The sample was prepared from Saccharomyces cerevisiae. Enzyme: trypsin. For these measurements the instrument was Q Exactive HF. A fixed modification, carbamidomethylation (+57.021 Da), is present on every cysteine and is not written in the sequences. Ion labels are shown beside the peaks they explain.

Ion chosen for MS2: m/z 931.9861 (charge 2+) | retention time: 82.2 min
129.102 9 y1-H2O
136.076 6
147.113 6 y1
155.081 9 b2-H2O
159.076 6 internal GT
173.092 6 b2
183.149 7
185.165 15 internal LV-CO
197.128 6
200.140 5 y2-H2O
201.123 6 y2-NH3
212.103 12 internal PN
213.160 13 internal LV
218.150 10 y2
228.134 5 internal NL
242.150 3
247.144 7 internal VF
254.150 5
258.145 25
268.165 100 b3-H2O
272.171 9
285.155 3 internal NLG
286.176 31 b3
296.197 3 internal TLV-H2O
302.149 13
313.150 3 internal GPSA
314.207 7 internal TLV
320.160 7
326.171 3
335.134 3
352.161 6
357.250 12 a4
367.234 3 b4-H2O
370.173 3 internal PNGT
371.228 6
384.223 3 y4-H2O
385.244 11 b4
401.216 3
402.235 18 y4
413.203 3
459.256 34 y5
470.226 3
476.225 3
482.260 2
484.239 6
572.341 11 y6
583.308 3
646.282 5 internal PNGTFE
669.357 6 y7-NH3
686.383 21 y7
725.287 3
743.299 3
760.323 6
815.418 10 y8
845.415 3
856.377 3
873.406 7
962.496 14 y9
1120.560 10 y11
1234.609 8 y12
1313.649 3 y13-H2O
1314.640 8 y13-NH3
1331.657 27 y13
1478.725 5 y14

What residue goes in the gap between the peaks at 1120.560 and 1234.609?
It works out to 114.049, which fits asparagine (N) (residue mass 114.043).

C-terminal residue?
Lysine, symbol K.

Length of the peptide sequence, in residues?
It has 18 residues.

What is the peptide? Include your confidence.
ATLVFPNGTFENLGPSAK [99%]

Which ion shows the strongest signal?
The ion b3-H2O accounts for m/z 268.165: the first 3 residues (ATL), charge 1+ after loss of water.

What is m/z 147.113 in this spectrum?
m/z 147.113 corresponds to y1, i.e. the last residue (K), charge 1+.

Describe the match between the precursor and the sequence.
Computed m/z 931.9860, giving +0.1 ppm error.